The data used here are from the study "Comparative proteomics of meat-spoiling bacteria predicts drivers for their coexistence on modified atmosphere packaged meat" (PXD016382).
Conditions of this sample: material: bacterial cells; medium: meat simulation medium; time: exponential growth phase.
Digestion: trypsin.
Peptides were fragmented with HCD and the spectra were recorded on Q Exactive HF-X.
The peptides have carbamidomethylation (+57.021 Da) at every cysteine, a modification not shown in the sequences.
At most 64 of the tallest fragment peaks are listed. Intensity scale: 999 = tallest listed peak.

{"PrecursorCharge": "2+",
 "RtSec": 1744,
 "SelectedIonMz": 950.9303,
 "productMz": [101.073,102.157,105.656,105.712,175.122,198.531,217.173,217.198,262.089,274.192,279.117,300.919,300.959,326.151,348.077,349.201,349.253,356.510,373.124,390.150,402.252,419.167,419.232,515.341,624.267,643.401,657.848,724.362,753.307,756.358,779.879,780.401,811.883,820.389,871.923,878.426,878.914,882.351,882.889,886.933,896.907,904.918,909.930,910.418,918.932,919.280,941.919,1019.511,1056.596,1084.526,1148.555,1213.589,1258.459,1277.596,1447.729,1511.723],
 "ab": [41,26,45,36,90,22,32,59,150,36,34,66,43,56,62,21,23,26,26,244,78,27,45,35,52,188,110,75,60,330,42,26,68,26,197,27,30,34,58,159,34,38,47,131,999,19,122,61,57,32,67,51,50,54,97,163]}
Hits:
- M[Oxidation]NQPHEEM[Oxidation]NDQLQVR 0.99
Elemental formula: C75H121N25O29S2
Precursor mass error: +13.5 ppm
Share of listed intensity explained: 64%
Measured neutral mass: 1899.846 Da
Residues whose order the peaks leave open: M1-N2, P4-H5, M8-D10
Ion assignments: 918.932 = precursor-CH4SO++, 756.358 = y12++, 390.150 = b3, 643.401 = y5, 1511.723 = y12, 262.089 = b2, 941.919 = precursor-H2O++, 175.122 = y1, 402.252 = y3, 724.362 = y12-CH4SO++, 811.883 = y13-NH3++, 1148.555 = y9, 1019.511 = y8, 753.307 = b6, 326.151 = b3-CH4SO, 1277.596 = y10, 624.267 = b5, 1258.459 = b10, 101.073 = imm(Q), 274.192 = y2, 515.341 = y4, 882.351 = b7, 373.124 = b3-NH3, 820.389 = y13++